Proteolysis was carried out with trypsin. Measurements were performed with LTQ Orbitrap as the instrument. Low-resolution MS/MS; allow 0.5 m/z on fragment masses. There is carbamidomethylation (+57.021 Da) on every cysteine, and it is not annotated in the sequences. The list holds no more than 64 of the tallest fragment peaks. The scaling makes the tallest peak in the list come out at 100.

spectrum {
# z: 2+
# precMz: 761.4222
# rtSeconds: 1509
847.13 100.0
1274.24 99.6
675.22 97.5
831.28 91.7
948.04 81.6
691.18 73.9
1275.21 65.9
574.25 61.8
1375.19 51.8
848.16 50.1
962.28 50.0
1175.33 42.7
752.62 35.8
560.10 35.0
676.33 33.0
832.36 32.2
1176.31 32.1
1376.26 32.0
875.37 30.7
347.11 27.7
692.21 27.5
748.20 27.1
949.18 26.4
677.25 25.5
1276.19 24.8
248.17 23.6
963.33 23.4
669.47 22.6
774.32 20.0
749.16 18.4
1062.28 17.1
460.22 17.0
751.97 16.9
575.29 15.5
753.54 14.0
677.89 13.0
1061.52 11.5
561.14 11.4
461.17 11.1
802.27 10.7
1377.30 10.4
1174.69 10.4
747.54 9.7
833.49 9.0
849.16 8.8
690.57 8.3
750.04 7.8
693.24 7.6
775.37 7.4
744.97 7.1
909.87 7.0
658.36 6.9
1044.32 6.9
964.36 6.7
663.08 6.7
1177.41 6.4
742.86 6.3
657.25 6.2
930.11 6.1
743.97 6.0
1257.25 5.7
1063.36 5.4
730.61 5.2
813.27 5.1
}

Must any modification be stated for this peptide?
None to report.

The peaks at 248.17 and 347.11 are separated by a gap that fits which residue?
The gap comes to 98.94. The residue that fits is valine (V), residue mass 99.07.

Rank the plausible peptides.
  AIFEVMGVTNIVTK [almost certain, 99%]

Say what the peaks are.
248.17 = y2, 347.11 = y3, 460.22 = y4, 574.25 = y5, 675.22 = y6, 774.32 = y7, 831.28 = y8, 962.28 = y9, 1061.52 = y10, 669.47 = y12++, 560.10 = b5, 691.18 = b6, 748.20 = b7, 847.13 = b8, 1062.28 = b10, 1175.33 = b11, 1274.24 = b12, 657.25 = y6-H2O, 658.36 = y6-NH3, 813.27 = y8-H2O, 930.11 = b9-H2O, 663.08 = a6, 752.62 = precursor-H2O++, 561.14 = b5 M+1, 575.29 = y5 M+1, 676.33 = y6 M+1, 692.21 = b6 M+1, 775.37 = y7 M+1, 832.36 = y8 M+1, 848.16 = b8 M+1, 963.33 = y9 M+1, 1063.36 = b10 M+1, 1176.31 = b11 M+1, 1275.21 = b12 M+1